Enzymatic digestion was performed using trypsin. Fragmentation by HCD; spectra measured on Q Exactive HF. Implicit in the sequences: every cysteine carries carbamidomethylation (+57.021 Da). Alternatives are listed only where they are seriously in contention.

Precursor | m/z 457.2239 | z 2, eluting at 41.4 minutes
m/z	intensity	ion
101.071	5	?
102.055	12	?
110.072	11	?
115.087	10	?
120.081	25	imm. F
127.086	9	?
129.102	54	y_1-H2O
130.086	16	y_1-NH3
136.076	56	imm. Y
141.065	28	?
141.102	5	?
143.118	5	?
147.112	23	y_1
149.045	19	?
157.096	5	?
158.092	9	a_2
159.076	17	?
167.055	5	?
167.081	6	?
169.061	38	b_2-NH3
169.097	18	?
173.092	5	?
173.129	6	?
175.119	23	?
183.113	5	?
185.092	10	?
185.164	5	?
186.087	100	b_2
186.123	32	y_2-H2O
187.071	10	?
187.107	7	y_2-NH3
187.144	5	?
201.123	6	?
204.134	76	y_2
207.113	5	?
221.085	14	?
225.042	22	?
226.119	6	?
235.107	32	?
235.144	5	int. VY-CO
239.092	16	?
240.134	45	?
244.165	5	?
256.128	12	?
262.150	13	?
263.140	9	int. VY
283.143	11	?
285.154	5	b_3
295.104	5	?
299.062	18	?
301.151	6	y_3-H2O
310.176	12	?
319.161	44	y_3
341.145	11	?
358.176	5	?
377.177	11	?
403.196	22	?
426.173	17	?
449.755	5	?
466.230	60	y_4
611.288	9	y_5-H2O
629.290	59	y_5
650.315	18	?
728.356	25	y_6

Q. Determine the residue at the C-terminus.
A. K (lysine).

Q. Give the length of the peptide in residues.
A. 8 residues in total.

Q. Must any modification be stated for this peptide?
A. Modifications to report: none.

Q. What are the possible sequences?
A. ANVYFDGK [99%]